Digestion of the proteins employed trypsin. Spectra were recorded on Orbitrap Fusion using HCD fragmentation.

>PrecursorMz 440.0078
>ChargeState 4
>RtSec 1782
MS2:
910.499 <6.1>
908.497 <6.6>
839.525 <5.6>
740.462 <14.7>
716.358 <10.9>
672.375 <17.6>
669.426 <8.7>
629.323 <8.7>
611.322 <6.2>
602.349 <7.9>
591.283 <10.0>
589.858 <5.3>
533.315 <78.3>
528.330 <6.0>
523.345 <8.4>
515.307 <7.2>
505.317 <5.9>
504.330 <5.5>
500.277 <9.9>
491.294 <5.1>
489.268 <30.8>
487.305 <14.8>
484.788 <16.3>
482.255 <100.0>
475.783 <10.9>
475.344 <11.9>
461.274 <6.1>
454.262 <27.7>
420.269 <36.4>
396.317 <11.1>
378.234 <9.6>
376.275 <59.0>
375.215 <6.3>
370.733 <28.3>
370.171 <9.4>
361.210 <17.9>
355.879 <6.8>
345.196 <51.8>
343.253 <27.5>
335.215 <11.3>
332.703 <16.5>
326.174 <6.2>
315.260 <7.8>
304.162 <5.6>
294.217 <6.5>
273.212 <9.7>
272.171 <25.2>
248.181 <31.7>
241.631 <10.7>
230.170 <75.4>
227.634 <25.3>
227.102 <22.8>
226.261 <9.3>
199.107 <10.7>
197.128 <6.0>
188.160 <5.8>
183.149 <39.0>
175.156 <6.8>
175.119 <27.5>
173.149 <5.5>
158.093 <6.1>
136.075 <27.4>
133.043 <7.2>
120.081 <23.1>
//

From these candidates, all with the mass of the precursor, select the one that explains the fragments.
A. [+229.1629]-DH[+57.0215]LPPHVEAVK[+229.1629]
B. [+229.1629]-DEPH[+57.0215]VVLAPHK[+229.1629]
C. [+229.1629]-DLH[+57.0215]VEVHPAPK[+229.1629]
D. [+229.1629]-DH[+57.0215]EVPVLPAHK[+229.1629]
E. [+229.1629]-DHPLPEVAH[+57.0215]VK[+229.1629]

Answer: E, [+229.1629]-DHPLPEVAH[+57.0215]VK[+229.1629]. How many b and y ions does each candidate match? 4 for A, 3 for B, 2 for C, 3 for D and 15 for E.

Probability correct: 90%
Peaks accounted for: 199.107: int PE-CO | 227.102: int PE | 230.170: tag ion | 241.631: b(2)^2 | 335.215: y(3)^2 | 345.196: b(1) | 355.879: y(7)^3 | 370.733: y(4)^2 | 376.275: y(1) | 420.269: y(5)^2 | 454.262: a(2) | 475.344: y(2) | 475.783: y(6)-H2O^2 | 482.255: b(2) | 484.788: y(6)^2 | 500.277: b(7)-H2O^2 | 533.315: y(7)^2 | 589.858: y(8)^2 | 591.283: int PEVAH[+57.0215] | 669.426: y(3) | 740.462: y(4) | 839.525: y(5)